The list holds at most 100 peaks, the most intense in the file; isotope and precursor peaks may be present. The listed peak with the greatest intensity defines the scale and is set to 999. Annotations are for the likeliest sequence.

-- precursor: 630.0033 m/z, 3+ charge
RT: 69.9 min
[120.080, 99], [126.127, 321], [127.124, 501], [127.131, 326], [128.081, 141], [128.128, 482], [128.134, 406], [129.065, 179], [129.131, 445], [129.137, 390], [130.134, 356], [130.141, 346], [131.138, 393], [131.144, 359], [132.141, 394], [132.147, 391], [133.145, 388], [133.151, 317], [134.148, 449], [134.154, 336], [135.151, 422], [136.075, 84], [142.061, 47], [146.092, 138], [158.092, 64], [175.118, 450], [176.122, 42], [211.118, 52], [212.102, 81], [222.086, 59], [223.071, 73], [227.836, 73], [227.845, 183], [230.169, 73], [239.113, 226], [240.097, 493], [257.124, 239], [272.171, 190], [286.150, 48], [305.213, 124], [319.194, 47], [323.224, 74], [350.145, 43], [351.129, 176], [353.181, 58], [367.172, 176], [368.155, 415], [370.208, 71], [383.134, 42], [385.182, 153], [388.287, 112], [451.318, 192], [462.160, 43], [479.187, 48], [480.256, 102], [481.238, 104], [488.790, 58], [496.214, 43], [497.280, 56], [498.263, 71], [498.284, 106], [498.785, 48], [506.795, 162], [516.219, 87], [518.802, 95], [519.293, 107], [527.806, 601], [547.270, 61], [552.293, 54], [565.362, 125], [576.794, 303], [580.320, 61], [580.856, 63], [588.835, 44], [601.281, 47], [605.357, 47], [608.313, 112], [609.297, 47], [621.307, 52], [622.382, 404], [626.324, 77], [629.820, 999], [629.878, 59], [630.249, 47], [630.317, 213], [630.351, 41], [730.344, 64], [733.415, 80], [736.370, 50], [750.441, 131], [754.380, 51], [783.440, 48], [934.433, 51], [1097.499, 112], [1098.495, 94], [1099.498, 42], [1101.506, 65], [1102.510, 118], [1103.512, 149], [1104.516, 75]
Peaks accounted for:
tag reporter	127.12
b2-NH3	240.10
tag reporter	128.13
tag reporter	134.15
tag reporter	129.13
tag reporter	135.15
b3-NH3	368.16
tag reporter	128.13
y3	622.38
tag reporter	132.14
tag reporter	131.14
tag reporter	132.15
tag reporter	129.14
tag reporter	133.15
tag reporter	131.14
tag reporter	130.13
tag reporter	130.14
tag reporter	134.15
tag reporter	127.13
tag reporter	126.13
tag reporter	133.15
b2	257.12
b2-H2O	239.11
y1	451.32
b3-H2O	367.17
b3	385.18
y4	750.44
y2	565.36
intact tag	305.21
b5-H2O	608.31
b4-NH3	481.24
b4-H2O	480.26
y4-NH3	733.42
b5	626.32
b4	498.26
internal QQL	370.21
b6	754.38
b6-H2O	736.37
y3-NH3	605.36
b5-NH3	609.30
Plausible peptides:
  QQQLQQQQQQGNK(+304.21), 0.99
Mods: a TMTpro tag on K13
Calculated monoisotopic mass: 1886.9883 Da
Precursor mass error: -0.1 ppm
Intensity explained: 60%
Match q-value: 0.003
Protein's organism: Homo sapiens

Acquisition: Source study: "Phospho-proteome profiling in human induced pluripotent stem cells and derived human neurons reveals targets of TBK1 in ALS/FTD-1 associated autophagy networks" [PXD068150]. Sampled organism(s): Homo sapiens. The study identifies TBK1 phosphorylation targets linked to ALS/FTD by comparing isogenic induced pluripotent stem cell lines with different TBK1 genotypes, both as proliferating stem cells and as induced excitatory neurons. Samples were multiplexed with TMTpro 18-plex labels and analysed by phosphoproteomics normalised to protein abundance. Experimental condition: method: TMTpro 18-plex, Orbitrap HCD MS2. Protein cleavage by trypsin. For these spectra the fragmentation method was HCD.